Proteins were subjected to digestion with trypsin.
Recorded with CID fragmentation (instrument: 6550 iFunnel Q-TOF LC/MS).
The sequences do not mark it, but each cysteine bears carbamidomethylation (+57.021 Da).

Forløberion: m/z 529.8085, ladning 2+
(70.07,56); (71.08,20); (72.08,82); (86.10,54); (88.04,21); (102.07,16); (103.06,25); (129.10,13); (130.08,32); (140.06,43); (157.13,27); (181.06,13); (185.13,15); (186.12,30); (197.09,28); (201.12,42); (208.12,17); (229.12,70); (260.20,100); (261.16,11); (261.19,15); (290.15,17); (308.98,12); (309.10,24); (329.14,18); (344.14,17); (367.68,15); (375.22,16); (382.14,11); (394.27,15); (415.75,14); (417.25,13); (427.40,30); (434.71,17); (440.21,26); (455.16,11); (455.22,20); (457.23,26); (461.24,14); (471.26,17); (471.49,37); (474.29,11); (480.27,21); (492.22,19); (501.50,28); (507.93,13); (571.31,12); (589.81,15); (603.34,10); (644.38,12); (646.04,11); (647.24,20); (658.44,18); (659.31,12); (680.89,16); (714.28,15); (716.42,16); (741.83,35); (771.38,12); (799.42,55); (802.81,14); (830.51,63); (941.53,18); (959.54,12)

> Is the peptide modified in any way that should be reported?
No reportable modification.

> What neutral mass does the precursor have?
By the relation M = (m/z − 1.00728) × 2, M is 1057.602 Da.

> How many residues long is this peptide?
The peptide has 9 residues.

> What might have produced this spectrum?
  VEDLKVDLK [very strong]

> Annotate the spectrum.
260.20 y2, 72.08 V immonium, 229.12 b2, 799.42 b7, 86.10 L/I immonium, 201.12 a2, 130.08 y1-NH3, 457.23 b4, 480.27 y8^2+, 88.04 D immonium, 941.53 y8-H2O, 471.26 y8-H2O^2+, 344.14 b3, 375.22 y3, 415.75 y7^2+, 959.54 y8, 474.29 y4

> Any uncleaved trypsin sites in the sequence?
Yes, 1: after K5.

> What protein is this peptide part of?
Guanine nucleotide-binding protein subunit beta-like protein (L484_017402, W9R532, Morus notabilis), residues 271 to 279 (other genes whose proteins hold it: 1).

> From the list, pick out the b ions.
b2, b3, b4 and b7.

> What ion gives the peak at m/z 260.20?
The annotation at m/z 260.20 is y2, which stands for the last 2 residues (LK), charge 1+.